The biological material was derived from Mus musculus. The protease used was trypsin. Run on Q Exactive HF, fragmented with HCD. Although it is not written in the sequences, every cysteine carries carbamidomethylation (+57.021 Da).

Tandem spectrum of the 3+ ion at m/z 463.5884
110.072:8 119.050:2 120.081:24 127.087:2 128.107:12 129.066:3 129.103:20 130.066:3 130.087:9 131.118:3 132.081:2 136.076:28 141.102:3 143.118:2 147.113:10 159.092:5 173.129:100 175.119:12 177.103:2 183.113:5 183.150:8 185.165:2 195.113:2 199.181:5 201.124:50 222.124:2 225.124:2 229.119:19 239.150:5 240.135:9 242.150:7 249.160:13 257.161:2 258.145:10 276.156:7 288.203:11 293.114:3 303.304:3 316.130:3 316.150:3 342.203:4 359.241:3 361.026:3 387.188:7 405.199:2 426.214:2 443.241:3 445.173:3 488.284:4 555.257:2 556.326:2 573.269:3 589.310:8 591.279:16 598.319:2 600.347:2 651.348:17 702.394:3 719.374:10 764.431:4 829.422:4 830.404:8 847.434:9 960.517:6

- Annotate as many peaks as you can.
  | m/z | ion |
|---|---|
| 129.103 | y1-H2O+ |
| 130.087 | y1-NH3+ |
| 147.113 | y1+ |
| 159.092 | immonium W |
| 173.129 | a2+ |
| 183.113 | b2-H2O+ |
| 201.124 | b2+ |
| 229.119 | int ID |
| 242.150 | int IQ |
| 257.161 | int QK |
| 258.145 | y2-H2O+ |
| 276.156 | y2+ |
| 316.130 | int WE |
| 316.150 | b3+ |
| 342.203 | int IDL |
| 387.188 | y3-H2O+ |
| 405.199 | y3+ |
| 443.241 | int QKW |
| 445.173 | int WEE |
| 556.326 | int IQKW |
| 573.269 | y4-H2O+ |
| 591.279 | y4+ |
| 719.374 | y5+ |
| 829.422 | y6-H2O+ |
| 830.404 | y6-NH3+ |
| 847.434 | y6+ |
| 960.517 | y7+ |

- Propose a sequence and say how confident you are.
  SIDLIQKWEEK (almost certain, 99%)

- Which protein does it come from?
  Choline-phosphate cytidylyltransferase A (Pcyt1a, P49586), residues 271 to 281.